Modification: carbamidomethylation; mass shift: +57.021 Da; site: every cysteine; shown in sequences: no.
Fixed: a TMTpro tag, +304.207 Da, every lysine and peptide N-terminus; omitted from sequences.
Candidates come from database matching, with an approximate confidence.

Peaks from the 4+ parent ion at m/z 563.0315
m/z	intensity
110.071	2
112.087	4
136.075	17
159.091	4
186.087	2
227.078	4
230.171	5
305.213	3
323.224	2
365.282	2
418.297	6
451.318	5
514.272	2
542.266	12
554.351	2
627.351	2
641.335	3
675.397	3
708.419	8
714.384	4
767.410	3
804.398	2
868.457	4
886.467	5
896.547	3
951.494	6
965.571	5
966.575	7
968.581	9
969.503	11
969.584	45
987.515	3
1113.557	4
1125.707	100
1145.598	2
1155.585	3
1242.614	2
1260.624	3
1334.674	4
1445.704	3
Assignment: NAHSATTWSGQYVGGAE[Dehydrated]AR
How sure: speculative, 35%
Marked peaks: H immonium at 110.071; R-NH3 immonium at 112.087; Y immonium at 136.075; W immonium at 159.091; GGA internal at 186.087; cleaved tag at 305.213; y6 at 542.266; b3 at 627.351; y7 at 641.335; b4 at 714.384; b5-H2O at 767.410; y8 at 804.398; b6-H2O at 868.457; b6 at 886.467; b7-H2O at 969.503; b7 at 987.515; b8-H2O at 1155.585; b9-H2O at 1242.614; b9 at 1260.624; b11 at 1445.704

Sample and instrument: Organism of origin: Rattus norvegicus. Photo-proximity labeling with antibody-conjugated flavin photocatalysts was used in live primary rat neurons to biotinylate and recover proteins near the GluA1 subunit of AMPA receptors. Enriched proteins were quantified by TMT multiplexed proteomics to find interactors, leading to a calcium sensor involved in homeostatic plasticity. Proteins were digested with trypsin. Acquisition was done on Orbitrap Exploris 480. The software merged each recognised isotope cluster into one peak at charge 1.